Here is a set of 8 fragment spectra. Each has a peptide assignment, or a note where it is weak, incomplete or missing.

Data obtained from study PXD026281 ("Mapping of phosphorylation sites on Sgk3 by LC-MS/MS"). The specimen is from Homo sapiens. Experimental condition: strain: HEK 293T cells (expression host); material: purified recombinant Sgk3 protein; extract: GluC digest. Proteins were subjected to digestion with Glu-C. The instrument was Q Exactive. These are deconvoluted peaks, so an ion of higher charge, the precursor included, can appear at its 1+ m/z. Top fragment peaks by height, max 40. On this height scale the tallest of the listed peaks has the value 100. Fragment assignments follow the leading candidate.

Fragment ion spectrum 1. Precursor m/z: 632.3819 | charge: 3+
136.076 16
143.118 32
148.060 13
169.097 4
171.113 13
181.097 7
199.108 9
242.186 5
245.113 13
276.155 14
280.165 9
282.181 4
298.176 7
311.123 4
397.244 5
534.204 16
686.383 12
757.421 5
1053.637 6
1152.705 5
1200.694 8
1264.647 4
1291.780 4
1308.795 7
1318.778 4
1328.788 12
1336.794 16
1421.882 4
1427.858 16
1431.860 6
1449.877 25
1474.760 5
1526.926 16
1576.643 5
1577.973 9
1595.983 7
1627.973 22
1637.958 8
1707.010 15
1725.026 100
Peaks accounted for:
  143.118 a2
  148.060 y1
  171.113 b2
  181.097 int(PT-18)
  199.108 int(PT)
  242.186 int(KL)
  276.155 y2
  280.165 int(PTV-18)
  298.176 int(PTV)
  397.244 int(PTVV)
  1200.694 y10
  1328.788 y11
  1427.858 y12
  1526.926 y13
  1627.973 y14
  1707.010 y15-18
  1725.026 y15
ID: GLPTVVKLVDRNTLLKE, 0.99
Monoisotopic mass: 1894.1251 Da; Matched intensity: 62%; Bonds covered: 8 of 16; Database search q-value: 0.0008; Protein: Cysteine--tRNA ligase, cytoplasmic (CARS1, P49589); Location: 634-650

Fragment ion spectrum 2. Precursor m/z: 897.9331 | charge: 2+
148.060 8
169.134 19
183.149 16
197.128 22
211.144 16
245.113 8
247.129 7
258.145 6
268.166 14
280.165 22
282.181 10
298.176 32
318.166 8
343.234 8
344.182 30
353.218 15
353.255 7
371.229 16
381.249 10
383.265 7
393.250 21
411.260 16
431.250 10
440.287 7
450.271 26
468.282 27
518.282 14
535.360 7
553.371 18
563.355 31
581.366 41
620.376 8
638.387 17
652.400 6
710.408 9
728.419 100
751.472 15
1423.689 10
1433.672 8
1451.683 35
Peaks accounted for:
  148.060 y1
  247.129 y2
  344.182 y3
  1423.689 a12
  1433.672 b12-18
  1451.683 b12
ID: ELC[+57.0215]SDLFRSTLEPVE, 0.60

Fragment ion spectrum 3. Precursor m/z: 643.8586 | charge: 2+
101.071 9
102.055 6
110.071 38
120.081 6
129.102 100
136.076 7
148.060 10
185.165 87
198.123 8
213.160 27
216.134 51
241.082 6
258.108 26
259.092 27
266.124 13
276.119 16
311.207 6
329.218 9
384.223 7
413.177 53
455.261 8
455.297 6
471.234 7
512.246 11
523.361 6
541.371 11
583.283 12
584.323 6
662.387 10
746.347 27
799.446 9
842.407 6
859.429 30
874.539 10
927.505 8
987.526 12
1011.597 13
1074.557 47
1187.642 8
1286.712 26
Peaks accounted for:
  101.071 immonium Q
  102.055 immonium E
  110.071 immonium H
  136.076 immonium Y
  148.060 y1
  185.165 a2
  198.123 int(SK-18)
  213.160 b2
  216.134 int(SK)
  258.108 y2-18
  259.092 y2-17
  266.124 int(HQ)
  276.119 y2
  311.207 int(ISK-18)
  329.218 int(ISK)
  413.177 y3
  471.234 int(YAVH)
  512.246 y4
  523.361 b5-18
  541.371 b5
  583.283 y5
  746.347 y6
  842.407 y7-17
  859.429 y7
  874.539 b8
  987.526 y8
  1011.597 b9
  1074.557 y9
  1187.642 y10
  1286.712 p
ID: VISKLYAVHQE, 0.99
Monoisotopic mass: 1285.7030 Da; Matched intensity: 79%; Bonds covered: 10 of 10; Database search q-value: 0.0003; Protein: T-complex protein 1 subunit theta (CCT8, P50990); Location: 463-473

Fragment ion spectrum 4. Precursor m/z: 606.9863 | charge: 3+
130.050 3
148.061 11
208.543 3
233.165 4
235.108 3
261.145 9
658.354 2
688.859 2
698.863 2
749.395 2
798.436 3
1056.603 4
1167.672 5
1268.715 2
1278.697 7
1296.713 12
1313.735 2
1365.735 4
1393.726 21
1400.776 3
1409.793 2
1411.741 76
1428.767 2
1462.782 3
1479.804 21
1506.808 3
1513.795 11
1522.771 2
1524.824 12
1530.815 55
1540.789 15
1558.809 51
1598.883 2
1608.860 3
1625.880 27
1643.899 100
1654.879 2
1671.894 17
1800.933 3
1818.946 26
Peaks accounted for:
  130.050 y1-18
  148.061 y1
  261.145 y2
  798.436 b6
  1167.672 b10
  1268.715 a11
  1278.697 b11-18
  1296.713 b11
  1393.726 b12-18
  1411.741 b12
  1530.815 a13
  1540.789 b13-18
  1558.809 b13
  1643.899 a14
  1654.879 b14-17
  1671.894 b14
  1818.946 p
ID: KDRQNRLGAKEDFLE, 0.90
Monoisotopic mass: 1817.9384 Da; Matched intensity: 77%; Bonds covered: 6 of 14; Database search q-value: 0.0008; Protein: Serine/threonine-protein kinase Sgk3 (SGK3, Q96BR1); Location: 398-412

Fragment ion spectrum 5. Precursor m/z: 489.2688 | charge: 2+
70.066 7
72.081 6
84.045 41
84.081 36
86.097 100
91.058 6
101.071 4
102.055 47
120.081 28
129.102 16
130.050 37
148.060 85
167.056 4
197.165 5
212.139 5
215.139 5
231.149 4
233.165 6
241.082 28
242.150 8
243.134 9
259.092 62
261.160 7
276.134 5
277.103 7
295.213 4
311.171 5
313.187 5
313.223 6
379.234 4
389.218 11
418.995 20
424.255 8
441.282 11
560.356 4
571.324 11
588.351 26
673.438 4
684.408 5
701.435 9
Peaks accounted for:
  84.045 immonium E-18
  84.081 immonium K-17
  86.097 immonium L/I
  101.071 immonium Q
  102.055 immonium E
  120.081 immonium F
  130.050 y1-18
  148.060 y1
  212.139 b4-18^2
  215.139 int(LE-28)
  233.165 int(FL-28)
  242.150 int(LQ)
  243.134 int(LE)
  259.092 y2-18
  261.160 int(FL)
  276.134 int(QF)
  277.103 y2
  295.213 b3-18
  313.187 int(ALQ)
  313.223 b3
  389.218 int(LQF)
  424.255 b4-17
  441.282 b4
  560.356 a5
  571.324 b5-17
  588.351 b5
  673.438 a6
  684.408 b6-17
  701.435 b6
ID: KALQFLEE, 0.99
Monoisotopic mass: 976.5229 Da; Matched intensity: 85%; Bonds covered: 5 of 7; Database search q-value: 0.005; Protein: T-complex protein 1 subunit zeta (CCT6A, P40227); Location: 129-136

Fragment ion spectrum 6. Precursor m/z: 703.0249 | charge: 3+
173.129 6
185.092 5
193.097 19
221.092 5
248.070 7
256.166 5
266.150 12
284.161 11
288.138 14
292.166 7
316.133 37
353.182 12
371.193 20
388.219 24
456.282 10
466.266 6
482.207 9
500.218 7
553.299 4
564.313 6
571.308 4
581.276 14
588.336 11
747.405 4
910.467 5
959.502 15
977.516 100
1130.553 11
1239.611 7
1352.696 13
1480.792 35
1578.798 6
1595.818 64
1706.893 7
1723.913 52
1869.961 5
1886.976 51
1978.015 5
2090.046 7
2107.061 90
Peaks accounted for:
  193.097 a2
  221.092 b2
  292.166 int(YK)
  564.313 y4
  959.502 y7-18
  977.516 y7
  1130.553 b9
  1239.611 y9
  1352.696 y10
  1480.792 y11
  1578.798 y12-17
  1595.818 y12
  1706.893 y13-17
  1723.913 y13
  1869.961 y14-17
  1886.976 y14
  2107.061 p
ID: GYYKDKLFDQRELRFE, 0.99
Monoisotopic mass: 2106.0534 Da; Matched intensity: 67%; Bonds covered: 8 of 15; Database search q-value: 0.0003; Protein: Peptidyl-prolyl cis-trans isomerase FKBP4 (FKBP4, Q02790); Location: 176-191

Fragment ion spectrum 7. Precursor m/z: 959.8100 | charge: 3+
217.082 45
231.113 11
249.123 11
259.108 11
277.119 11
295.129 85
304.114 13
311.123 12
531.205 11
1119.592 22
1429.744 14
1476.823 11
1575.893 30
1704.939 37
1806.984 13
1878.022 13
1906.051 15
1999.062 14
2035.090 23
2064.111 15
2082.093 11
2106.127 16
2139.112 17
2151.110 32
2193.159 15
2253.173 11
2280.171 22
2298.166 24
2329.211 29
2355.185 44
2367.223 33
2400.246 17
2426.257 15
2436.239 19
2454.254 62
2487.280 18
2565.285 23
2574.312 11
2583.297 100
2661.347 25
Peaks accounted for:
  217.082 b2
  277.119 y2-18
  295.129 y2
  304.114 b3
  531.205 b6-18
  1999.062 y17
  2082.093 y18-18
  2151.110 b21
  2280.171 b22-18
  2298.166 b22
  2329.211 y21
  2355.185 b23
  2400.246 y22
  2426.257 a24
  2436.239 b24-18
  2454.254 b24
  2487.280 y23
  2565.285 b25-18
  2574.312 y24
  2583.297 b25
  2661.347 y25
ID: TDSSSASAATPSKKKSLIDQFFGVEFE, 0.90
Monoisotopic mass: 2876.4080 Da; Matched intensity: 66%; Bonds covered: 11 of 26; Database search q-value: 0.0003; Protein: Ubiquitin carboxyl-terminal hydrolase 14 (USP14, P54578); Location: 226-252

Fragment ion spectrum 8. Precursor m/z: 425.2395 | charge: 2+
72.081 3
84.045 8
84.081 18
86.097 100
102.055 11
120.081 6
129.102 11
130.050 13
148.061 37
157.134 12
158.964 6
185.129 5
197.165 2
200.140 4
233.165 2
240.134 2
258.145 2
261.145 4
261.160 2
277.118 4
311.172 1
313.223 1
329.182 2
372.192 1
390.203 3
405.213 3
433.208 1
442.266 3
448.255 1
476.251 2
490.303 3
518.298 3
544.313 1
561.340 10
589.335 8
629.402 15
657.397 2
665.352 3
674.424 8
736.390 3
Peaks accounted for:
  84.045 immonium E-18
  84.081 immonium K-17
  86.097 immonium L/I
  102.055 immonium E
  120.081 immonium F
  130.050 y1-18
  148.061 y1
  157.134 a2
  185.129 b2
  200.140 int(AK)
  233.165 int(FL-28)
  240.134 int(KE-18)
  258.145 int(KE)
  261.145 y2
  261.160 int(FL)
  277.118 int(EF)
  311.172 int(AKE-18)
  313.223 b3
  329.182 int(AKE)
  390.203 y3-18
  405.213 int(KEF)
  442.266 b4
  476.251 int(AKEF)
  518.298 int(KEFL)
  561.340 a5
  589.335 b5
  665.352 y5
  736.390 y6
ID: LAKEFLE, 0.99
Monoisotopic mass: 848.4644 Da; Matched intensity: 83%; Bonds covered: 6 of 6; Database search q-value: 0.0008; Protein: Maltose/maltodextrin-binding periplasmic protein (malE, P0AEX9); Location: 301-307